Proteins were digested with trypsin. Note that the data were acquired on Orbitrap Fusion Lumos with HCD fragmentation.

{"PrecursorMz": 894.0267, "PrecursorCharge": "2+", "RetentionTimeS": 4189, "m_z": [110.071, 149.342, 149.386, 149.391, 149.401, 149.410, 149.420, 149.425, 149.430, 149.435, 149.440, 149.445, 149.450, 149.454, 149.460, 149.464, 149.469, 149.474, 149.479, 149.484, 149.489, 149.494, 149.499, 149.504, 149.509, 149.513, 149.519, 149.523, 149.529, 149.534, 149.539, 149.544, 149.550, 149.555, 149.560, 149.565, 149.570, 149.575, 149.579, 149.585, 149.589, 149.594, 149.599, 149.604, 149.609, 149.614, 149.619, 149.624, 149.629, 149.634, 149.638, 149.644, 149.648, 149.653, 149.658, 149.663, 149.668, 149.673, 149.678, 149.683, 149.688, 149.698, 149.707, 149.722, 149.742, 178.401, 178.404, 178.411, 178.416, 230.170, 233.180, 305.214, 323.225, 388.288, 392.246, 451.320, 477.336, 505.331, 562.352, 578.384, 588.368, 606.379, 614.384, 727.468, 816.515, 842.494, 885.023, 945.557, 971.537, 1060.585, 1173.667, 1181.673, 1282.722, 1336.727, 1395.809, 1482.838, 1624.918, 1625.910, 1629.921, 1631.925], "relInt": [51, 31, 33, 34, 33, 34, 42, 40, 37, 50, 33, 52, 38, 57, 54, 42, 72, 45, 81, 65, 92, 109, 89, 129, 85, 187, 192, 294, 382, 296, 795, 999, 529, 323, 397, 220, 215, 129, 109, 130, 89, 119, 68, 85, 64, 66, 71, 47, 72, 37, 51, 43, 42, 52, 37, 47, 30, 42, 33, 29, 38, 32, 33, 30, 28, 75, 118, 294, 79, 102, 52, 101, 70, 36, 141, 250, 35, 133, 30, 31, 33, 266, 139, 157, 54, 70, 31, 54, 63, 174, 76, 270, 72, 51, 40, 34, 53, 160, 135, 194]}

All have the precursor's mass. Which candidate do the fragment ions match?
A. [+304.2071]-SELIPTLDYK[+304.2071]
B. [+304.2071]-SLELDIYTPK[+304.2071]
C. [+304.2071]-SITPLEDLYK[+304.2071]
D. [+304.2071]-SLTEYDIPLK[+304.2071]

[+304.2071]-SITPLEDLYK[+304.2071], labeled C. b and y ion matches: 8 for A, 6 for B, 16 for C and 8 for D.

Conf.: 99%
What each peak is: intact tag 305.214; b1 392.246; y1 451.320; a2 477.336; b2 505.331; a3 578.384; b3-H2O 588.368; b3 606.379; y2 614.384; y3 727.468; b5 816.515; y4 842.494; precursor-H2O++ 885.023; b6 945.557; y5 971.537; b7 1060.585; b8 1173.667; y7 1181.673; y8 1282.722; b9 1336.727; y9 1395.809